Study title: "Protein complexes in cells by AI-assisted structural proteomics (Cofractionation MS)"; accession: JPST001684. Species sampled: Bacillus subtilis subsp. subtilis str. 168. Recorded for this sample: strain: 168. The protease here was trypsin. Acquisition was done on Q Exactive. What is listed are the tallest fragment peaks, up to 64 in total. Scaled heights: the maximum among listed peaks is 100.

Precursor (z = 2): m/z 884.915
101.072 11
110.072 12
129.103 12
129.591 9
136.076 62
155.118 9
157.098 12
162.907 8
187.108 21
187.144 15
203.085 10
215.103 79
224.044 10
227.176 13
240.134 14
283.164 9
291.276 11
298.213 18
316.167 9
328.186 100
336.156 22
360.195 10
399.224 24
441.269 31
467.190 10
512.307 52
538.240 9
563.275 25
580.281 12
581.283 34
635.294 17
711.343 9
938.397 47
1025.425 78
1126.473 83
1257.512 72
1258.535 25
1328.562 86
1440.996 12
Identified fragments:
635.294  y5
938.397  y8 +STD
1025.425  y9 +S
1126.473  y10 +T
1257.512  y11 +M
1328.562  y12 +A
215.103  b2 +DV
328.186  b3 +I
441.269  b4 +L
512.307  b5 +A
187.108  a2
203.085  int. AM
227.176  int. IL
298.213  int. ILA
316.167  int. LAM
101.072  imm(Q)
Putative peptide: DVILAMTSSTDSQMNR, 0.99
Formula: C70H121N21O28S2 | Monoisotopic mass: 1767.8131 Da | Matched intensity: 66% | Cleavages seen: 8 of 15 | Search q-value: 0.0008 | Source protein: Purine nucleoside phosphorylase DeoD-type (deoD, O34925) | Protein's organism: Bacillus subtilis | Observed mass: 1767.815 Da